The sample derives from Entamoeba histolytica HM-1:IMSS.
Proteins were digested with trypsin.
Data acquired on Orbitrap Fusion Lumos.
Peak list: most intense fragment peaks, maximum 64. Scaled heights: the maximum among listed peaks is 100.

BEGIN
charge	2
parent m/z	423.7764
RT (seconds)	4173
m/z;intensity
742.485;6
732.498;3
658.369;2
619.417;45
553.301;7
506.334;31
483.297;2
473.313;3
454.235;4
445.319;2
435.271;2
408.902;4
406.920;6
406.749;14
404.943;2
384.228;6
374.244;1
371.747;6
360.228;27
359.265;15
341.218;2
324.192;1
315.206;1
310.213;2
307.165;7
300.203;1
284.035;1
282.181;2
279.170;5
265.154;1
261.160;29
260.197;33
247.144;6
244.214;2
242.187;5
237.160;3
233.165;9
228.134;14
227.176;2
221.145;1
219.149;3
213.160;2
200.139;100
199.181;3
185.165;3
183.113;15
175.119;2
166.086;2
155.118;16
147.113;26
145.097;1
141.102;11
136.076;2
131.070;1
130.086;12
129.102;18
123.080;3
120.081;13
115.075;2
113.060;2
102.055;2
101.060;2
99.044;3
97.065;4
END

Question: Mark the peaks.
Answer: Imm-F 120.081, y1-H2O+ 129.102, y1-NH3+ 130.086, y1+ 147.113, int VI-CO 185.165, int IL-CO 199.181, a2+ 200.139, int VI 213.160, int FV-CO 219.149, int IL 227.176, b2+ 228.134, int LF-CO 233.165, y2-H2O+ 242.187, int FV 247.144, y2+ 260.197, int LF 261.160, y5++ 310.213, b3-NH3+ 324.192, b3+ 341.218, y3+ 359.265, int LFV 360.228, int ILF 374.244, int ILFV 473.313, y4+ 506.334, y5+ 619.417, y6+ 732.498

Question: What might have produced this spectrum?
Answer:
1) NILFVIK, 0.99

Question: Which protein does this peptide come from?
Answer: TLDc domain-containing protein (EHI_134660, C4M015), residues 237 to 243.

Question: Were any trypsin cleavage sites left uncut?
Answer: No missed sites.

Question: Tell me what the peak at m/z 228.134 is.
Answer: The peak at m/z 228.134 is b2+: the first 2 residues (NI), charge 1+.

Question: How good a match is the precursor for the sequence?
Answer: With a calculated m/z of 423.7760, the error comes to +0.9 ppm.